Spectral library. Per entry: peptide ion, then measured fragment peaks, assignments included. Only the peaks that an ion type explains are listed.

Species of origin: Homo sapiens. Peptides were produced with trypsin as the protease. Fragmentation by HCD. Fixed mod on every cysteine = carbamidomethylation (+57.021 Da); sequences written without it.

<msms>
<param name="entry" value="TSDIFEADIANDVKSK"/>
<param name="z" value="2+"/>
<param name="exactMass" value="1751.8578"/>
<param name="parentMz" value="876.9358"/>
<mz_array>129.102 147.112 234.144 277.117 286.103 304.113 362.240 389.203 417.197 461.308 564.266 668.841 690.373 761.419 874.496 879.373 989.526 1060.562 1189.604 1336.671</mz_array>
<intensity_array>4.9 3.6 10.1 8.0 34.9 100.0 22.1 35.9 28.6 19.4 6.7 7.7 20.0 35.5 23.7 9.0 47.2 67.1 53.5 77.9</intensity_array>
<annotation>"y1-H2O" "y1" "y2" "int(FE)" "b3-H2O" "b3" "y3" "a4" "b4" "y4" "b5" "y12^2" "y6" "y7" "y8" "b8" "y9" "y10" "y11" "y12"</annotation>
</msms>
Conf.: 99%